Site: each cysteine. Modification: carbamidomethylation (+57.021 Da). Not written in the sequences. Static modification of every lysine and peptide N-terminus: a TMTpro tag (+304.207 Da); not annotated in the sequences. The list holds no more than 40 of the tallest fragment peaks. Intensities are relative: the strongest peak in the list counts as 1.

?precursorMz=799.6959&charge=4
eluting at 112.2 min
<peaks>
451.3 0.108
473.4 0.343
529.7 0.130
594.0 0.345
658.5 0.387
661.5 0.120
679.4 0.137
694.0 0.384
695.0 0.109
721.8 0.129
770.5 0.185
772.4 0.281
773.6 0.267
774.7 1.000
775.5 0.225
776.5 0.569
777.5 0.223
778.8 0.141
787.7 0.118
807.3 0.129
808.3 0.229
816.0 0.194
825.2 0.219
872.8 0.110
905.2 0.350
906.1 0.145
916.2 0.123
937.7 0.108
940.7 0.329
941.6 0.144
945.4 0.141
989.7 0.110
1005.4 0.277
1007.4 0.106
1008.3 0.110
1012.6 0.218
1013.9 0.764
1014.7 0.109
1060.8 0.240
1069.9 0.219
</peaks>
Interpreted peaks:
  451.3 y1
  473.4 b5++
  529.7 b6++
  594.0 b7++
  658.5 b8++
  679.4 y3 or b3
  694.0 b9++
  774.7 y8++
  776.5 y4
  777.5 y4 13C
  807.3 b15+++
  808.3 b4
  825.2 y9++
  872.8 b12++ or b17+++
  905.2 y10++
  937.7 b13++
  940.7 y11++
  945.4 b5
  1005.4 y12++
Ranking: {"FLNEHLQEACTPELKPVEK as its M+1 isotope": "probable, 90%"}
Modified residues: only the fixed ones | Monoisotopic mass: 3193.7627 Da | Share of listed intensity explained: 58% | From protein: Activating signal cointegrator 1 complex subunit 3 (ASCC3, Q8N3C0) | Protein positions: 199-217 | Taxon: Homo sapiens | Measured neutral mass: 3194.754 Da (M+1 peak) | Residues whose order the peaks leave open: F1-E4, P12-E13, L14-K15, P16-E18

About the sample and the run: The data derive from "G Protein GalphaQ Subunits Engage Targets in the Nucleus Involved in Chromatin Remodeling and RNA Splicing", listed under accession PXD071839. Sampled organism(s): Homo sapiens. Experimental condition: strain: HEK293A; material: cells; extract: streptavidin pulldown of biotinylated proteins; multiplexed conditions: Galphaq(Q209L)-TurboID, Galphaq(wild type)-TurboID, TurboID-CaaX control. Enzyme used for proteolysis: trypsin. Which instrument and fragmentation? Orbitrap Fusion and CID. Fragment m/z values are accurate only to about 0.5.